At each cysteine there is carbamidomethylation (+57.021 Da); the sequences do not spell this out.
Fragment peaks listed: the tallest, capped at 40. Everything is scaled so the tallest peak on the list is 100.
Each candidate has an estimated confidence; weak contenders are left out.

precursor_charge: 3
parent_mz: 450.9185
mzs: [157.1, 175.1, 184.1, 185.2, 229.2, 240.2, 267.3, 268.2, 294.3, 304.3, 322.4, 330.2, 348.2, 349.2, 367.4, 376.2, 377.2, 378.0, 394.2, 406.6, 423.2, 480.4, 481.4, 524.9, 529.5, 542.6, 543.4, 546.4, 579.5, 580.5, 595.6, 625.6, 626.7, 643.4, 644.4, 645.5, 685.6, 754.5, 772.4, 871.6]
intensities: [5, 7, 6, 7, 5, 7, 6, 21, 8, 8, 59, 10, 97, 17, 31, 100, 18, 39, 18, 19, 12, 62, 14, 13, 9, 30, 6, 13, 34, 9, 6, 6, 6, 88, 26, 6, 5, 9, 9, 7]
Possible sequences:
* [+26.0157]-IQVLVEPDHFK, probable, 90%
Monoisotopic mass: 1349.7343 Da
Error: -0.5 ppm
Explained intensity: 50%
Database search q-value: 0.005
Protein: Galectin-3 (LGALS3, P17931)
Location: 200-210
Species: Homo sapiens
Order taken from the database: I1-Q2, D8-H9, F10-K11
Peak annotations: [(643.4, "y5"), (480.4, "b4"), (322.4, "y5²⁺"), (579.5, "b5"), (367.4, "b3"), (542.6, "y9²⁺"), (644.4, "y5 M+1"), (268.2, "b2"), (481.4, "b4 M+1"), (546.4, "y4"), (772.4, "y6"), (580.5, "b5 M+1"), (529.5, "b9²⁺"), (294.3, "y2"), (871.6, "y7"), (240.2, "a2")]

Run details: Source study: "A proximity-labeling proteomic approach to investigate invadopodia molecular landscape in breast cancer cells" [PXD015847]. Organism of origin: Homo sapiens. Conditions of this sample: strain: MDA-MB-231; material: cells; extract: avidin pulldown of biotinylated proteins. Protease for the digest: trypsin. Tandem mass spectra were obtained on LTQ Orbitrap Velos. Fragment m/z values are accurate only to about 0.5.